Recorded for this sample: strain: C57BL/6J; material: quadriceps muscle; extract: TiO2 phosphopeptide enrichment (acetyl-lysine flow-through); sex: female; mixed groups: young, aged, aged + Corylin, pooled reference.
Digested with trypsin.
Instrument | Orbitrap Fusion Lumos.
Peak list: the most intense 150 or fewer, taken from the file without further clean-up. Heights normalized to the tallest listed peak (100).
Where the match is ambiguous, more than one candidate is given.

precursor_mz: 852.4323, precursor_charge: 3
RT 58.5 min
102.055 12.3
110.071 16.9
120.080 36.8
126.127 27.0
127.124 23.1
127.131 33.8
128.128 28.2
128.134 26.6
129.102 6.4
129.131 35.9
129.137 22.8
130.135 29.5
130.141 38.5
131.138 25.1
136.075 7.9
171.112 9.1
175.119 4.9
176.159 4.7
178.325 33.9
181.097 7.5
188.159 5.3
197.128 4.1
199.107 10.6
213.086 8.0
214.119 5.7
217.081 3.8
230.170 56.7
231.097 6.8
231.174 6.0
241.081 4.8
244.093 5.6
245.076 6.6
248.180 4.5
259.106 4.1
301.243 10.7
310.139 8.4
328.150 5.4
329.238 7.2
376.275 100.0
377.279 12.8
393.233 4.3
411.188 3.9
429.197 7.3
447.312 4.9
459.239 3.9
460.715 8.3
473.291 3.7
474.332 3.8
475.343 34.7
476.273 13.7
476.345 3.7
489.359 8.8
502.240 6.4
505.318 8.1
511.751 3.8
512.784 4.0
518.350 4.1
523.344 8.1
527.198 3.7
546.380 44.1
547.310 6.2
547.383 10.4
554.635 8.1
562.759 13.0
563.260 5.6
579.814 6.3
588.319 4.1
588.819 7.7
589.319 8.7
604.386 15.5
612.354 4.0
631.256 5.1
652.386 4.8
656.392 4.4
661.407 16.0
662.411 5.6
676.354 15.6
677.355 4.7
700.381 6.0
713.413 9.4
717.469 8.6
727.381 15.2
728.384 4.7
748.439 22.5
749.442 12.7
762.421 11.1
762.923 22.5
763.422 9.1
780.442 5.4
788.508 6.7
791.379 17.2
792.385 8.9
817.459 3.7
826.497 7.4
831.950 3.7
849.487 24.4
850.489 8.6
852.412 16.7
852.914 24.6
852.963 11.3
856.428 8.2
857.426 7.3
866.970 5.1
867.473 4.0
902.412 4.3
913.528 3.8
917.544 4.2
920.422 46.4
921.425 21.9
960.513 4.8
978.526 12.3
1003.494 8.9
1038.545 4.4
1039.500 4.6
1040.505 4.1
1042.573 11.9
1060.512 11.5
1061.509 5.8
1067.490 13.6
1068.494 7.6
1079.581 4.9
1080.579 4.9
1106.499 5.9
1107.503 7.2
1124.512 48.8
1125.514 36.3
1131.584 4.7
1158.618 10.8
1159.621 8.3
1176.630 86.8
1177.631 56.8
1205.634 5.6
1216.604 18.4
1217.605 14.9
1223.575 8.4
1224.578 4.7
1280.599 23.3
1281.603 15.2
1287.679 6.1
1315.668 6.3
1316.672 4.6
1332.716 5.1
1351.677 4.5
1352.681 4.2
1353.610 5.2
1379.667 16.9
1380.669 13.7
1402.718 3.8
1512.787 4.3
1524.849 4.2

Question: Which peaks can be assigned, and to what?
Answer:
376.275 y1 +K(tmt)
475.343 y2 +V
546.380 y3 +A
661.407 y4 +D
748.439 y5 +S
849.487 y6 +T
978.526 y7 +E
1079.581 y8 +T
1176.630 y9 +P
588.819 y9++
1332.716 y11 +GV
329.238 b1 +(tmt)-V
476.273 b2 +M(ox)
547.310 b3 +A
676.354 b4 +E
791.379 b5 +N(deam)
920.422 b6 +E
1067.490 b7 +F
1124.512 b8 +G
1223.575 b9 +V
1280.599 b10 +G
1379.667 b11 +V
960.513 y7-H2O
1158.618 y9-H2O
579.814 y9-H2O++
612.354 b4-CH4SO
727.381 b5-CH4SO
856.428 b6-CH4SO
902.412 b6-H2O
1003.494 b7-CH4SO
1060.512 b8-CH4SO
1106.499 b8-H2O
1216.604 b10-CH4SO
1315.668 b11-CH4SO
301.243 a1
1039.500 a7
1351.677 a11
171.112 int(AV)
181.097 int(PT-H2O)
197.128 int(VP)
199.107 int(PT)
213.086 int(TE-H2O)
214.119 int(GVG)
217.081 int(EN(deam)-CO)
231.097 int(TE)
245.076 int(EN(deam))
310.139 int(PTE-H2O)
328.150 int(PTE)
429.197 int(PTET)
631.256 int(PTETSD)
102.055 Imm-E
120.080 Imm-F
230.170 whole tag
126.127 reporter ion
127.124 reporter ion
127.131 reporter ion
128.128 reporter ion
128.134 reporter ion
129.131 reporter ion
129.137 reporter ion
130.135 reporter ion
130.141 reporter ion
131.138 reporter ion
231.174 whole tag M+1
377.279 y1 M+1
476.345 y2 M+1
547.383 y3 M+1
589.319 y9++ M+1
662.411 y4 M+1
677.355 b4 M+1
728.384 b5-CH4SO M+1
749.442 y5 M+1
792.385 b5 M+1
850.489 y6 M+1
857.426 b6-CH4SO M+1
921.425 b6 M+1
1040.505 a7 M+1
1061.509 b8-CH4SO M+1
1068.494 b7 M+1
1080.579 y8 M+1
1107.503 b8-H2O M+1
1125.514 b8 M+1
1159.621 y9-H2O M+1
1177.631 y9 M+1
1217.605 b10-CH4SO M+1
1224.578 b9 M+1
1281.603 b10 M+1
1316.672 b11-CH4SO M+1
1352.681 a11 M+1
1380.669 b11 M+1

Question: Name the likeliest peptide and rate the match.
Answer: (tmt)-VM(ox)AEN(deam)EFGVGVPTETSDAVK(tmt)
Conf.: 99%

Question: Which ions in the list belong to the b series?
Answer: b1, b2, b3, b4, b5, b6, b7, b8, b9, b10 and b11.

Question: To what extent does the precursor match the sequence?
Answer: Against the calculated m/z of 852.4366, the error is -5.0 ppm.